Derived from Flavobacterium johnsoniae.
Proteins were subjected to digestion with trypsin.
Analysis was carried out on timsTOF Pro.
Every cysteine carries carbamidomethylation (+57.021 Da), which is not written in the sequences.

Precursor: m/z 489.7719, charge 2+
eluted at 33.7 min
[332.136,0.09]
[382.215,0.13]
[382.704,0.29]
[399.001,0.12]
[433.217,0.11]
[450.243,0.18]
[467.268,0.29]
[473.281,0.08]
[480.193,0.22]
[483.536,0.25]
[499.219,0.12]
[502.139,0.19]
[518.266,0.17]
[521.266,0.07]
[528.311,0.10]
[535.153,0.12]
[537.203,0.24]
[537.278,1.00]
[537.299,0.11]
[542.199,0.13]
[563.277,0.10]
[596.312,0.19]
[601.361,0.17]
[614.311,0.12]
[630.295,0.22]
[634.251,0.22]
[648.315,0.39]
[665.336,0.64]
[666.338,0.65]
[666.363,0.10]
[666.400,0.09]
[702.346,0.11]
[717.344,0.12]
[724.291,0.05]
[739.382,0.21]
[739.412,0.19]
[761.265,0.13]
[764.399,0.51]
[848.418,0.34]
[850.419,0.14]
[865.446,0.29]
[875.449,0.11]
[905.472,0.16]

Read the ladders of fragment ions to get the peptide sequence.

Converting the precursor at m/z 489.7719 (2+) to neutral mass gives 977.529 Da.

For the y series, read from the C-terminus and start from water plus a proton (19.018):
y(n) 450.243: +431.225 = unidentified residues
y(n) 537.278: +87.035 = S
y(n) 665.336: +128.058 = Q
y(n) 764.399: +99.063 = V
y(n) 865.446: +101.047 = T
Step from the last y ion to MH+: 113.09 = L/I

So far the sequence reads LTVQS<gap 431.225>, with masses in place of the unread parts. Read L as L or I.

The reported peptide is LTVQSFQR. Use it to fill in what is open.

431.225 = FQR (calculated 431.228)
The whole peptide comes to 977.529 Da, against 977.529 measured.

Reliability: secure, 99%
What each peak is:
y6 2+: 382.704
y3-NH3: 433.217
y3: 450.243
y4: 537.278
y5: 665.336
y6: 764.399
y7-NH3: 848.418
y7: 865.446